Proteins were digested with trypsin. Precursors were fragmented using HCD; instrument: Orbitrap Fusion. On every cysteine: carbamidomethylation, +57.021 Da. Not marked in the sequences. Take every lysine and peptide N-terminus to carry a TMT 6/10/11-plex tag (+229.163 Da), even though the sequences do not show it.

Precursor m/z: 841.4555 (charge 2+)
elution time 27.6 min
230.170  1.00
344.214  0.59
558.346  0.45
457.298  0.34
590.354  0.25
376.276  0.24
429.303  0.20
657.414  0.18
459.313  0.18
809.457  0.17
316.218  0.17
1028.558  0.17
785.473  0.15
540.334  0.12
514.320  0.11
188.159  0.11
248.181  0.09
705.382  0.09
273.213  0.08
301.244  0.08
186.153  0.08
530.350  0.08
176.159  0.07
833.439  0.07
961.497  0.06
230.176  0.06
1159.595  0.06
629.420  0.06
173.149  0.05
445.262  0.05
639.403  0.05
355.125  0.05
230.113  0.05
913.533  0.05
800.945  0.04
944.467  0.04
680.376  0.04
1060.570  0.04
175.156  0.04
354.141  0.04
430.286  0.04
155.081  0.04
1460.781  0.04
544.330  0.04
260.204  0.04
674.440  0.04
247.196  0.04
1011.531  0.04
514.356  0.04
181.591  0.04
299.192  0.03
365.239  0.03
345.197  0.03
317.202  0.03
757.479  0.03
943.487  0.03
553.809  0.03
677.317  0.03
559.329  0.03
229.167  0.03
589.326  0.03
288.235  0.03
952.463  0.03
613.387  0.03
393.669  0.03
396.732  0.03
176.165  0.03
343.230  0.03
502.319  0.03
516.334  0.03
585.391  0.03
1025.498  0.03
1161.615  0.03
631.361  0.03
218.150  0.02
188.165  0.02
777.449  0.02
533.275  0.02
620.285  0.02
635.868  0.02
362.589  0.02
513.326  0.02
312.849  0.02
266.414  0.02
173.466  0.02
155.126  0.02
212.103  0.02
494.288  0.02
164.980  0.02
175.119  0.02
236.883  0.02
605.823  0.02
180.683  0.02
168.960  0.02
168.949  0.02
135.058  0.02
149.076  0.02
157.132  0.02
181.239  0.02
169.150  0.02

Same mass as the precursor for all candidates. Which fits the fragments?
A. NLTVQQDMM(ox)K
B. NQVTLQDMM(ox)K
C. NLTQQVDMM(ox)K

(A)
The counts of b and y ions that match are 10 for A, 7 for B and 7 for C.

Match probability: 0.90
Lower-ranked matches: NLTVQQDM(ox)MK, 0.10
What each peak is (best match):
tag ion 230.170
a1 316.218
b1 344.214
y1 376.276
a2 429.303
b2 457.298
y2-64 459.313
a3 530.350
b3-18 540.334
b3 558.346
y3-64 590.354
a4 629.420
b4-18 639.403
b4 657.414
y4-64 705.382
a5 757.479
b5 785.473
precursor-64^2 809.457
y5-64 833.439
b6 913.533
y6-64 961.497
b7-17 1011.531
y6 1025.498
b7 1028.558
y7-64 1060.570
b8 1159.595
y8-64 1161.615